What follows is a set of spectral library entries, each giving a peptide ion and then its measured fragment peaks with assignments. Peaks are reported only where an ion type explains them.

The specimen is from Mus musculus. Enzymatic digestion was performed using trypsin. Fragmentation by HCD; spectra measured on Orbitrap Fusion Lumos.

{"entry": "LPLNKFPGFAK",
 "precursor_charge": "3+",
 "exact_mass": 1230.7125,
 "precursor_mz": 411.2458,
 "msms": [[120.081,100,"imm. F"],[129.102,19,"y1-H2O"],[130.086,10,"y1-NH3"],[147.113,14,"y1"],[183.150,24,"a2"],[211.144,9,"b2"],[218.150,6,"y2"],[260.148,12,"y5(2+)"],[302.149,8,"FPG internal"],[373.188,7,"PGFA internal"],[373.551,13,"y10(3+)"],[422.238,9,"y4"],[454.752,10,"y8(2+)"],[511.298,13,"y9(2+)"],[519.295,51,"y5"],[559.825,13,"y10(2+)"],[666.363,11,"y6"],[908.503,14,"y8"]]}
Conf.: secure, 99%

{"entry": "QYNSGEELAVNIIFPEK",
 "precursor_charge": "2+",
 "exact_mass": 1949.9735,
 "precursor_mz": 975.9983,
 "msms": [[120.082,7,"imm. F"],[136.074,8,"imm. Y"],[147.113,13,"y1"],[264.134,19,"a2"],[292.130,22,"b2"],[373.210,78,"y3"],[389.144,11,"b3-NH3"],[520.279,56,"y4"],[746.453,11,"y6"],[791.287,18,"b7-NH3"],[860.489,24,"y7"],[959.566,19,"y8"],[966.988,60,"prec-H2O(2+)"],[967.493,100,"prec-NH3(2+)"],[1030.602,50,"y9"],[1143.677,24,"y10"],[1272.732,21,"y11"],[1273.735,28,"y11 M+1"],[1401.784,15,"y12"],[1458.777,27,"y13"],[1545.800,19,"y14"],[1560.807,13,"b14-H2O"],[1659.884,23,"y15"]]}
Conf.: secure, 99%

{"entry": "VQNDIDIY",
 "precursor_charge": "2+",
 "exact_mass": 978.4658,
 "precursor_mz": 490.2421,
 "msms": [[136.076,46,"imm. Y"],[182.082,100,"y1"],[228.135,22,"b2"],[295.167,10,"y2"],[343.162,13,"NDI internal"],[358.140,10,"QND internal"],[457.203,24,"b4"],[458.192,31,"NDID internal"],[471.223,7,"QNDI internal"],[553.267,6,"b5-NH3"],[570.297,8,"b5"],[685.318,40,"b6"]]}
Conf.: secure, 98%